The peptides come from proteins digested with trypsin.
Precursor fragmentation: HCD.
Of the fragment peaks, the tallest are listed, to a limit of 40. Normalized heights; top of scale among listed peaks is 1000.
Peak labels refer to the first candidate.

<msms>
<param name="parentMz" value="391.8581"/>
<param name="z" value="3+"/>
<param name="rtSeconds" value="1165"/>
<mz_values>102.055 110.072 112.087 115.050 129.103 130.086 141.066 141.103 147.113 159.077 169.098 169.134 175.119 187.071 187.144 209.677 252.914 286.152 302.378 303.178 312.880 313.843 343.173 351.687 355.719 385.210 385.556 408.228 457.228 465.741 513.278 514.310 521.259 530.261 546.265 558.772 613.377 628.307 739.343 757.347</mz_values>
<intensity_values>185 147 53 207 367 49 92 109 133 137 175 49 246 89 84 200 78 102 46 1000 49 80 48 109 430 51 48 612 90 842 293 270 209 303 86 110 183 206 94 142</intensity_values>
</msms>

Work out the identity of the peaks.
y1 = 175.119, y2 = 303.178, y4 = 546.265, y5++ = 351.687, y6++ = 408.228, y7++ = 465.741, y8++ = 530.261, y9++ = 558.772, b2 = 115.050, b6 = 628.307, y2-NH3 = 286.152, y5-NH3++ = 343.173, y7-NH3++ = 457.228, y8-H2O++ = 521.259, b7-NH3 = 739.343, int(GE-CO) = 159.077, int(GE) = 187.071, int(DLRQ) = 513.278, E immonium = 102.055, R-NH3 immonium = 112.087

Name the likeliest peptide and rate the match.
1. GGEDLRQDQR, 99%

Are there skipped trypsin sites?
The count is 1, after R6.